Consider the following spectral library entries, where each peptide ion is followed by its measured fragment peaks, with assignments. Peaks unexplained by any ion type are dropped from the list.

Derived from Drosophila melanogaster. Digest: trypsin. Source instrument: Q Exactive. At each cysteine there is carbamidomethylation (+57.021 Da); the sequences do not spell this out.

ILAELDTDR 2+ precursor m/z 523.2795
x 157.13 abundance 15 ann int. LA-CO; x 173.09 abundance 19 ann int. AE-CO
x 175.12 abundance 115 ann y1; x 185.13 abundance 18 ann int. LA
x 199.18 abundance 371 ann a2; x 201.09 abundance 36 ann int. AE
x 227.18 abundance 175 ann b2; x 298.21 abundance 27 ann b3
x 391.19 abundance 150 ann y3; x 506.22 abundance 33 ann y4
x 619.30 abundance 229 ann y5; x 748.35 abundance 207 ann y6
x 819.38 abundance 1000 ann y7; x 932.47 abundance 126 ann y8
x 933.47 abundance 138 ann y8 isotope
Estimated confidence: high, 99%

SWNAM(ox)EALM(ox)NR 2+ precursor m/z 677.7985
x 102.05 abundance 68 ann immonium E; x 158.09 abundance 66 ann y1-NH3
x 175.12 abundance 103 ann y1; x 246.12 abundance 1000 ann a2
x 274.12 abundance 874 ann b2; x 289.16 abundance 117 ann y2
x 301.13 abundance 58 ann int. WN; x 388.16 abundance 251 ann b3
x 436.20 abundance 125 ann y3; x 549.28 abundance 278 ann y4
x 556.32 abundance 101 ann y5-CH4SO; x 620.32 abundance 464 ann y5
x 685.37 abundance 172 ann y6-CH4SO; x 749.35 abundance 365 ann y6
x 832.39 abundance 309 ann y7-CH4SO; x 896.39 abundance 269 ann y7
x 903.44 abundance 270 ann y8-CH4SO; x 967.42 abundance 262 ann y8
x 1017.47 abundance 252 ann y9-CH4SO; x 1081.48 abundance 230 ann y9
Estimated confidence: high, 99%

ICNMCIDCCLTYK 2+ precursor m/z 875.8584
x 129.10 abundance 161 ann y1-H2O; x 136.08 abundance 222 ann immonium Y
x 147.11 abundance 187 ann y1; x 274.12 abundance 1000 ann b2
x 388.16 abundance 320 ann b3; x 411.22 abundance 571 ann y3
x 519.21 abundance 254 ann b4; x 959.40 abundance 895 ann y7
x 1232.50 abundance 299 ann y9; x 1477.58 abundance 357 ann y11
Estimated confidence: high, 99%

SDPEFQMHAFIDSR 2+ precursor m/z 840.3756
x 104.05 abundance 24 ann immonium M; x 110.07 abundance 32 ann immonium H
x 120.08 abundance 24 ann immonium F; x 175.12 abundance 51 ann y1
x 199.11 abundance 26 ann int. PE-CO; x 227.10 abundance 137 ann int. PE
x 262.15 abundance 508 ann y2; x 300.12 abundance 29 ann b3
x 429.16 abundance 49 ann b4; x 626.30 abundance 116 ann y10++
x 637.33 abundance 42 ann y5; x 708.36 abundance 177 ann y6
x 845.43 abundance 276 ann y7; x 976.46 abundance 222 ann y8
x 1104.51 abundance 217 ann y9; x 1251.57 abundance 57 ann y10
x 1477.69 abundance 1000 ann y12
Estimated confidence: high, 99%